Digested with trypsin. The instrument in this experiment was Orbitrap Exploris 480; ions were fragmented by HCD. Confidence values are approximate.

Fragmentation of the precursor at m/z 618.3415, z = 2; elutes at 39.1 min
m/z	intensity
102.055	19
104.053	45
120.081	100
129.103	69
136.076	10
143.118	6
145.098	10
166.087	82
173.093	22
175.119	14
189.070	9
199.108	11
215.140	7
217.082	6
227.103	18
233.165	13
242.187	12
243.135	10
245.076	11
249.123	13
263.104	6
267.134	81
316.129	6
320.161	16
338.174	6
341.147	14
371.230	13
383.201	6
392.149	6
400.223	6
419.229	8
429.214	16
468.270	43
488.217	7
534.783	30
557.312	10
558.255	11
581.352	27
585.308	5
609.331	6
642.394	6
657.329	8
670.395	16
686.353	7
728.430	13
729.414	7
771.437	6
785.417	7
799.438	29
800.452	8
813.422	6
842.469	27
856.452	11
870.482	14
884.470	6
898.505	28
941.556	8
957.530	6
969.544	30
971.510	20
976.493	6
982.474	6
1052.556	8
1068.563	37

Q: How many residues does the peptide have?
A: It has 10 residues.

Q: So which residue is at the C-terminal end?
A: F (phenylalanine).

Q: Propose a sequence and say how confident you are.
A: LKEWLEVATF (0.99)

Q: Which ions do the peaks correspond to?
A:
| m/z | ion |
|---|---|
| 166.087 | y1+ |
| 267.134 | y2+ |
| 338.174 | y3+ |
| 242.187 | b2+ |
| 371.230 | b3+ |
| 557.312 | b4+ |
| 670.395 | b5+ |
| 799.438 | b6+ |
| 400.223 | b6++ |
| 898.505 | b7+ |
| 969.544 | b8+ |
| 249.123 | y2-H2O+ |
| 320.161 | y3-H2O+ |
| 419.229 | y4-H2O+ |
| 609.331 | p-H2O++ |
| 145.098 | AT-CO internal |
| 173.093 | AT internal |
| 215.140 | LE-CO internal |
| 243.135 | LE internal |
| 316.129 | EW internal |
| 429.214 | EWL internal |
| 558.255 | EWLE internal |
| 102.055 | imm(E) |
| 120.081 | imm(F) |

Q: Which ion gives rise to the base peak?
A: The ion at m/z 120.081 is imm(F), corresponding to the immonium ion of phenylalanine.

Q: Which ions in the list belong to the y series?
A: y1, y2 and y3.

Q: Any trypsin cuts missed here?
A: Count: 1. Location: after K2.